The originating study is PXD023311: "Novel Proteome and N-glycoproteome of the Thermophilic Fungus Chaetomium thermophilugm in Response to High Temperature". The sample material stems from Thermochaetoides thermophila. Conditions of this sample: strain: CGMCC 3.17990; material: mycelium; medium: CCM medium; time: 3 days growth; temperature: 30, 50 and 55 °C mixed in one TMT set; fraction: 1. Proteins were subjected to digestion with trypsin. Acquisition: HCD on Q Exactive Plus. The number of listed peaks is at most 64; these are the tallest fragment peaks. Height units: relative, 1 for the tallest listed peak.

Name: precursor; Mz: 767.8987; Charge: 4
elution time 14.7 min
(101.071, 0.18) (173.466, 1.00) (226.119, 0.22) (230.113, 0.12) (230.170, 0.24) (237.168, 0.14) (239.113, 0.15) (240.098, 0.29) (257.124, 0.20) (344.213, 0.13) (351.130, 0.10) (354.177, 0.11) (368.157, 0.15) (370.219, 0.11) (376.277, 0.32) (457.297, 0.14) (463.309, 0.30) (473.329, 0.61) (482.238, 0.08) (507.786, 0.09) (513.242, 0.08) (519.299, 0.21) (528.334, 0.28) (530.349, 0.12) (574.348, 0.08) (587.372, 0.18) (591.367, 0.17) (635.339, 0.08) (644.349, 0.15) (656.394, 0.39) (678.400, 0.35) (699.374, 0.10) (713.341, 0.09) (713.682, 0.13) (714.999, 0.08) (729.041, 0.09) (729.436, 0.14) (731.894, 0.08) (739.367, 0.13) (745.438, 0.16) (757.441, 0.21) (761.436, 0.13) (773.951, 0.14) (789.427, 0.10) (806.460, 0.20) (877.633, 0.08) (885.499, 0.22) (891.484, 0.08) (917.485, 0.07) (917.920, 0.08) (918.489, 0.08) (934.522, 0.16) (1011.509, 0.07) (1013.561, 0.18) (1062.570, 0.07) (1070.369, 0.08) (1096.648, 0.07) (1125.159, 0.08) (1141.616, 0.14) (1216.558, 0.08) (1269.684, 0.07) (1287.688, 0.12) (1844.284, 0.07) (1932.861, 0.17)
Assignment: (+229.16)-NLAQTQQQQQQQQPQQQQSQSK(+229.16) (0.99)
Modified residues: a TMT 6/10/11-plex tag on the N-terminus and a TMT 6/10/11-plex tag on K22; Share of listed intensity explained: 46%; Backbone bonds with an ion: 17 of 21; Protein's organism: Chaetomium thermophilum; Observed mass: 3067.566 Da; Peptide ends: one end was not made by the enzyme; Stretches of unproven order: P14-Q15
Fragment ions:
(101.071, 0.18) [Imm-Q] (173.466, 1.00) [?] (226.119, 0.22) [?] (230.113, 0.12) [?] (230.170, 0.24) [whole tag] (237.168, 0.14) [?] (239.113, 0.15) [?] (240.098, 0.29) [?] (257.124, 0.20) [?] (344.213, 0.13) [b(1)] (351.130, 0.10) [?] (354.177, 0.11) [int(QQP)] (368.157, 0.15) [?] (370.219, 0.11) [?] (376.277, 0.32) [y(1)] (457.297, 0.14) [b(2)] (463.309, 0.30) [y(2)] (473.329, 0.61) [?] (482.238, 0.08) [int(QQQP)] (507.786, 0.09) [?] (513.242, 0.08) [int(QQQQ)] (519.299, 0.21) [?] (528.334, 0.28) [b(3)] (530.349, 0.12) [?] (574.348, 0.08) [y(3)-NH3] (587.372, 0.18) [?] (591.367, 0.17) [y(3)] (635.339, 0.08) [y(9)-H2O 2+] (644.349, 0.15) [y(9) 2+] (656.394, 0.39) [b(4)] (678.400, 0.35) [y(4)] (699.374, 0.10) [y(10)-H2O 2+] (713.341, 0.09) [?] (713.682, 0.13) [?] (714.999, 0.08) [?] (729.041, 0.09) [?] (729.436, 0.14) [?] (731.894, 0.08) [?] (739.367, 0.13) [?] (745.438, 0.16) [?] (757.441, 0.21) [b(5)] (761.436, 0.13) [?] (773.951, 0.14) [?] (789.427, 0.10) [y(5)-NH3] (806.460, 0.20) [y(5)] (877.633, 0.08) [?] (885.499, 0.22) [b(6)] (891.484, 0.08) [?] (917.485, 0.07) [y(6)-NH3] (917.920, 0.08) [?] (918.489, 0.08) [y(6)-NH3 isotope] (934.522, 0.16) [y(6)] (1011.509, 0.07) [?] (1013.561, 0.18) [b(7)] (1062.570, 0.07) [y(7)] (1070.369, 0.08) [?] (1096.648, 0.07) [?] (1125.159, 0.08) [?] (1141.616, 0.14) [b(8)] (1216.558, 0.08) [?] (1269.684, 0.07) [b(9)] (1287.688, 0.12) [y(9)] (1844.284, 0.07) [?] (1932.861, 0.17) [?]